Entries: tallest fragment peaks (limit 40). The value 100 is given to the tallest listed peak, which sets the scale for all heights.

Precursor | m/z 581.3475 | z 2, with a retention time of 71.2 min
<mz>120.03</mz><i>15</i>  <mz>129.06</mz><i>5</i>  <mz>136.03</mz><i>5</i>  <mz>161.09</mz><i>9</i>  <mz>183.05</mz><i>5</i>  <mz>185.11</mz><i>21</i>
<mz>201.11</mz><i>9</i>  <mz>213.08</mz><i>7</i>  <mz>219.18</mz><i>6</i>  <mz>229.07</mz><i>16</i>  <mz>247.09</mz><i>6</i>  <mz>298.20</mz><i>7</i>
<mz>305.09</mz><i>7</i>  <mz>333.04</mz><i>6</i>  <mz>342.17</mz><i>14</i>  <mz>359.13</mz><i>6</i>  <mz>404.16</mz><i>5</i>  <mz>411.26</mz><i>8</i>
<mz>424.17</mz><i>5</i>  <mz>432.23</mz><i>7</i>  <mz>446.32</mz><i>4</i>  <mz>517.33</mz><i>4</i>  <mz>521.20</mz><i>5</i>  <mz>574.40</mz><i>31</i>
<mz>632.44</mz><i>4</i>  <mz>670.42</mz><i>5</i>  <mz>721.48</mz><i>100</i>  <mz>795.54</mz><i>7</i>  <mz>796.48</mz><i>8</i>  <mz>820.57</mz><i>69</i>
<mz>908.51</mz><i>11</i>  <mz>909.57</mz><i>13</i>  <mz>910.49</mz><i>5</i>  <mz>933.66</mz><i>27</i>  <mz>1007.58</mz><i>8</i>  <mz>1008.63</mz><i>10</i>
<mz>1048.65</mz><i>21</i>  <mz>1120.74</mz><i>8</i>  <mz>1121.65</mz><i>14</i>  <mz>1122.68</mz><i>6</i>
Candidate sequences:
#1 LDIVFYLLR[+10.0083] - 0.99
Modifications: a heavy SILAC label on R9
Elemental formula: C51[13C]6H90N8[15N]4O13
Error: -2.5 ppm
Cleavages seen: 8 of 8
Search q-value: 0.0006
Protein: 26S proteasome non-ATPase regulatory subunit 6 (PSMD6, Q15008)
Residues whose order the peaks leave open: none
Peaks accounted for: y5 721.48, y6 820.57, y4 574.40, y7 933.66, y1 185.11, y8 1048.65, b2 229.07, imm F 120.03, b3 342.17, a2 201.11, y3 411.26, y2 298.20, imm Y 136.03

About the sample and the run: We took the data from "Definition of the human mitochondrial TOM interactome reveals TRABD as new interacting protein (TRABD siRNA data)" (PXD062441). Organism: Homo sapiens. The sample: strain: HEK293 Flp-In T-REx; material: whole cell lysate; medium: SILAC DMEM high glucose with 10% dialyzed FBS; time: 72 h after siRNA transfection; silac mix: TRABD siRNA versus non-targeting siRNA. Protein digestion was performed with trypsin. MS2 spectra: HCD, acquired on Orbitrap Ascend. MS2 resolution: low (0.5 m/z tolerance).